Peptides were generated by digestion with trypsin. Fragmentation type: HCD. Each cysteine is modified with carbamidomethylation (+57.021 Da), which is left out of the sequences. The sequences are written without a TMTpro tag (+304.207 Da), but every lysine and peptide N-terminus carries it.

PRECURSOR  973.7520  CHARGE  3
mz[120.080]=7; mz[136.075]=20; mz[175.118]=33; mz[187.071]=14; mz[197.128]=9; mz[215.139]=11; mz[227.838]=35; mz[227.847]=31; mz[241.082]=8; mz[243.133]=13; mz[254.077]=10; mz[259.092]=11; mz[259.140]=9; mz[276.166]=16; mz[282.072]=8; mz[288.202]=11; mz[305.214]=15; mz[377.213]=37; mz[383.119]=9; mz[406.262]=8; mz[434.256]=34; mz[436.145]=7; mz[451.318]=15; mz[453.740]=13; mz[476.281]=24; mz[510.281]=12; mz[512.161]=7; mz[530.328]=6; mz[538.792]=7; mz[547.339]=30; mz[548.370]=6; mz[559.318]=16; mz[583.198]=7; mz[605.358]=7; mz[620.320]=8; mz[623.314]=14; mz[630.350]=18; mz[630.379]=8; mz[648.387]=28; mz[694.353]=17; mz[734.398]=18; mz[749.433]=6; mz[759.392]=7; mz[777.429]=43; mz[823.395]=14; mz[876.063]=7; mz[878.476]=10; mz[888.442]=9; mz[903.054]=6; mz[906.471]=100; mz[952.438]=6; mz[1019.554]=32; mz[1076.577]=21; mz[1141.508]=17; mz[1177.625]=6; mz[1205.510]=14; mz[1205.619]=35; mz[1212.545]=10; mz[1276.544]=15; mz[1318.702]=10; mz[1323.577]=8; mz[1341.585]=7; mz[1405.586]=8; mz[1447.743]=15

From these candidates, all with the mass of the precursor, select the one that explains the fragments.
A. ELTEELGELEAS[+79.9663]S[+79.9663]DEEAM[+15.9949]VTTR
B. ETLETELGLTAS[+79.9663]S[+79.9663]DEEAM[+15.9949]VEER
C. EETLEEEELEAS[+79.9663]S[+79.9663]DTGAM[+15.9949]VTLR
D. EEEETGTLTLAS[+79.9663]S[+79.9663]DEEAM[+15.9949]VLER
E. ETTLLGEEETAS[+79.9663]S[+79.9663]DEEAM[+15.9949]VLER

Answer: A (ELTEELGELEAS[+79.9663]S[+79.9663]DEEAM[+15.9949]VTTR). Matched b and y ions by option: 18 for A, 6 for B, 5 for C, 3 for D and 5 for E.

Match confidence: 0.99
Fragment assignments: 175.118 is y1 | 276.166 is y2 | 377.213 is y3 | 476.281 is y4 | 623.314 is y5 | 694.353 is y6 | 823.395 is y7 | 952.438 is y8 | 434.256 is b1 | 547.339 is b2 | 648.387 is b3 | 777.429 is b4 | 906.471 is b5 | 1019.554 is b6 | 1076.577 is b7 | 1205.619 is b8 | 1318.702 is b9 | 1447.743 is b10 | 259.140 is y2-NH3 | 559.318 is y5-CH4SO | 759.392 is y7-CH4SO | 888.442 is y8-CH4SO | 630.379 is b3-H2O | 406.262 is a1 | 749.433 is a4 | 878.476 is a5 | 1177.625 is a8 | 187.071 is int(GE) | 197.128 is int(LT-H2O) | 215.139 is int(LT) | 241.082 is int(EE-H2O) | 243.133 is int(EL) | 259.092 is int(EE) | 305.214 is tag ion